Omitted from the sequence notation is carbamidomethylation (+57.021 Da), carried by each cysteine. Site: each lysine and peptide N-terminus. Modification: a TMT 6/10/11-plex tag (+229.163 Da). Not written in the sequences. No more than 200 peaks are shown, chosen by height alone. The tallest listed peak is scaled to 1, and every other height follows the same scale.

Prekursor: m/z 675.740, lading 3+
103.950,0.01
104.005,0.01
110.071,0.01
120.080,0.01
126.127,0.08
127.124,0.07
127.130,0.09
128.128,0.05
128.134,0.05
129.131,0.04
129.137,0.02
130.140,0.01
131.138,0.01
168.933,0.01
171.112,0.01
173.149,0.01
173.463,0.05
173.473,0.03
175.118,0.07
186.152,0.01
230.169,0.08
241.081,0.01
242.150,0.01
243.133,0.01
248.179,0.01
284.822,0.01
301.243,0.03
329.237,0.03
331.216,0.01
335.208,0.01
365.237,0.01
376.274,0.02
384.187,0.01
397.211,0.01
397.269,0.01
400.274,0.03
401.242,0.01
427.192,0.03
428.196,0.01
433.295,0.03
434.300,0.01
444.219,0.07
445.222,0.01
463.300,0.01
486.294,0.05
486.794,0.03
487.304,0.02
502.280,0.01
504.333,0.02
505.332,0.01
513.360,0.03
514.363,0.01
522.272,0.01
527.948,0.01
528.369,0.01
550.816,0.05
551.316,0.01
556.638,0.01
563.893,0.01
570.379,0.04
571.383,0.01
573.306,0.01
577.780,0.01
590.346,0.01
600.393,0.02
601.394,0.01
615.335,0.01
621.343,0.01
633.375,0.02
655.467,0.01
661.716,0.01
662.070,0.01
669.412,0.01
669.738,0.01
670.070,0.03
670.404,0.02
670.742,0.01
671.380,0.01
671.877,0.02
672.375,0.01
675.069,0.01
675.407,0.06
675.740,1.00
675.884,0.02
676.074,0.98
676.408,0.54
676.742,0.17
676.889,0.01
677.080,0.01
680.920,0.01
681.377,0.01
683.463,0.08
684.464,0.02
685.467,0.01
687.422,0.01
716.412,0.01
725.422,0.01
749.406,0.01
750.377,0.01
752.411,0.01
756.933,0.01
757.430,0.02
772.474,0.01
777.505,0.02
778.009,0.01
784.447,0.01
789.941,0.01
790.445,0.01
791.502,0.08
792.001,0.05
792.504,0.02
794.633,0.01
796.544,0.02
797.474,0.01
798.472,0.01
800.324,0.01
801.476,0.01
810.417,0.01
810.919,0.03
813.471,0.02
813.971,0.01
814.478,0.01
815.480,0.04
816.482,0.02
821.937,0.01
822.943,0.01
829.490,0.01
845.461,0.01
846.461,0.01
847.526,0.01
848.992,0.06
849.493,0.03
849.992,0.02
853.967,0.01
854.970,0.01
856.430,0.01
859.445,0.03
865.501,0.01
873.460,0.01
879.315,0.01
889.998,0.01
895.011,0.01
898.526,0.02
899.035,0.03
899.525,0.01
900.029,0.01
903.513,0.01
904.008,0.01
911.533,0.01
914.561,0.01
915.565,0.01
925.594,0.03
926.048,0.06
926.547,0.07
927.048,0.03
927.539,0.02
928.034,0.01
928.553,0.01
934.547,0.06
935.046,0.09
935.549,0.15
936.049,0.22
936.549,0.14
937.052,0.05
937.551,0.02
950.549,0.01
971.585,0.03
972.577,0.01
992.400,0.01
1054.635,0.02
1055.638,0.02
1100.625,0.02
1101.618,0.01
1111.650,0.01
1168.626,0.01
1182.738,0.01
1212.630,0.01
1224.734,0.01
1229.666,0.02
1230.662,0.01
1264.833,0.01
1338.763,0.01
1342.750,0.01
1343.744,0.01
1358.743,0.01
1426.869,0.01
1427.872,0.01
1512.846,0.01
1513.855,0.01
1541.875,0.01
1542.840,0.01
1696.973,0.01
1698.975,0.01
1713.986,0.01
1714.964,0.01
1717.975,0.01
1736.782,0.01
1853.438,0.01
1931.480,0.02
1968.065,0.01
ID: VALGLLEEGLKPGDR
Confidence: very strong
Also possible: -
PTMs: only the fixed ones; Formula: C85[13C]8H159N21[15N]2O26; Calculated monoisotopic mass: 2024.2036 Da; Matched intensity: 71%; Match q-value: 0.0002; Taxon: Chaetomium thermophilum; Residues whose order the peaks leave open: P12-D14
Ion assignments: 175.118 [y1], 444.219 [y4], 801.476 [y5], 401.242 [y5(2+)], 914.561 [y6], 971.585 [y7], 486.294 [y7(2+)], 1100.625 [y8], 550.816 [y8(2+)], 1229.666 [y9], 615.335 [y9(2+)], 1342.750 [y10], 671.877 [y10(2+)], 1512.846 [y12], 756.933 [y12(2+)], 813.471 [y13(2+)], 1696.973 [y14], 848.992 [y14(2+)], 329.237 [b1], 400.274 [b2], 513.360 [b3], 570.379 [b4], 683.463 [b5], 796.544 [b6], 925.594 [b7], 1054.635 [b8], 1111.650 [b9], 1224.734 [b10], 791.502 [b11(2+)], 926.048 [b14(2+)], 427.192 [y4-17], 784.447 [y5-17], 1212.630 [y9-17], 301.243 [a1], 655.467 [a5], 669.738 [precursor-18(3+)], 670.070 [precursor-17(3+)], 675.740 [precursor(3+)], 171.112 [internal LG], 242.150 [internal ALG], 243.133 [internal LE], 528.369 [internal GLK], 230.169 [intact tag], 126.127 [reporter ion], 127.124 [reporter ion], 127.130 [reporter ion], 128.128 [reporter ion], 128.134 [reporter ion], 129.131 [reporter ion], 129.137 [reporter ion], 130.140 [reporter ion], 131.138 [reporter ion], 428.196 [y4-17 iso1], 445.222 [y4 iso1], 486.794 [y7(2+) iso1], 514.363 [b3 iso1], 551.316 [y8(2+) iso1], 571.383 [b4 iso1], 670.404 [precursor-17(3+) iso1], 670.742 [precursor-17(3+) iso2], 672.375 [y10(2+) iso1], 676.074 [precursor(3+) iso1], 676.408 [precursor(3+) iso2], 676.742 [precursor(3+) iso3], 684.464 [b5 iso1], 685.467 [b5 iso2], 792.001 [b11(2+) iso1], 792.504 [b11(2+) iso2], 813.971 [y13(2+) iso1], 814.478 [y13(2+) iso2], 849.493 [y14(2+) iso1], 849.992 [y14(2+) iso2], 915.565 [y6 iso1], 926.547 [b14(2+) iso1], 927.048 [b14(2+) iso2], 1055.638 [b8 iso1], 1230.662 [y9 iso1], 1343.744 [y10 iso1], 1513.855 [y12 iso1]

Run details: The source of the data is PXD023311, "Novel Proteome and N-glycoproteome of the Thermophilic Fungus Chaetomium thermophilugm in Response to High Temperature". Sample species: Thermochaetoides thermophila. Sample conditions: strain: CGMCC 3.17990; material: mycelium; medium: CCM medium; time: 3 days growth; temperature: 30, 50 and 55 °C mixed in one TMT set; fraction: 10. Peptides were generated by digestion with trypsin. Measured on Q Exactive Plus (HCD).